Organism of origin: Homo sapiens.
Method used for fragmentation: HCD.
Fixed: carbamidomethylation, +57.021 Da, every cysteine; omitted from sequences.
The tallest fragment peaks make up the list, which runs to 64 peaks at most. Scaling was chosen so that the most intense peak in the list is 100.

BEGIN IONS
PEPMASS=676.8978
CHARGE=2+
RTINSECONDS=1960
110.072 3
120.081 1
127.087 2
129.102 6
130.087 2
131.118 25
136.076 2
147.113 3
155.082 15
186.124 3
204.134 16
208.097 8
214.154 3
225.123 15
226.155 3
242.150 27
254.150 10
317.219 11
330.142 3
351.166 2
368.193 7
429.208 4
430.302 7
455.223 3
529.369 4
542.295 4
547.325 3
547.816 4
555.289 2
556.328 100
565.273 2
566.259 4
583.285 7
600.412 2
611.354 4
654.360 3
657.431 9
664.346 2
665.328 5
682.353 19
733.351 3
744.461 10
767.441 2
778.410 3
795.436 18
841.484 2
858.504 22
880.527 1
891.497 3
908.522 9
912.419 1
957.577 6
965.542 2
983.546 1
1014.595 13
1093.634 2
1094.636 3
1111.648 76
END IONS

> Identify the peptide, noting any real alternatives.
LQPGVNSGAVILGK
Posterior probability: 99%

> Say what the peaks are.
147.113: y1; 204.134: y2; 317.219: y3; 430.302: y4; 529.369: y5; 600.412: y6; 657.431: y7; 744.461: y8; 858.504: y9; 957.577: y10; 1014.595: y11; 1111.648: y12; 556.328: y12(2+); 242.150: b2; 129.102: y1-H2O; 130.087: y1-NH3; 186.124: y2-H2O; 841.484: y9-NH3; 1093.634: y12-H2O; 547.325: y12-H2O(2+); 547.816: y12-NH3(2+); 611.354: y13-H2O(2+); 225.123: b2-NH3; 214.154: a2; 127.087: int PG-CO; 155.082: int PG; 254.150: int PGV; 330.142: int NSGA; 368.193: int PGVN; 455.223: int PGVNS; 1094.636: y12-H2O+i

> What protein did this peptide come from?
Tetratricopeptide repeat protein 5 (TTC5, Q8N0Z6), residues 327 to 340.

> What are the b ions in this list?
b2.

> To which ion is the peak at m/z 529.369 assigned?
Ion: y5. m/z: 529.369. Corresponds to the last 5 residues (VILGK), charge 1+.

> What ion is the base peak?
Peak m/z 556.328 -> y12(2+): the last 12 residues (PGVNSGAVILGK), charge 2+.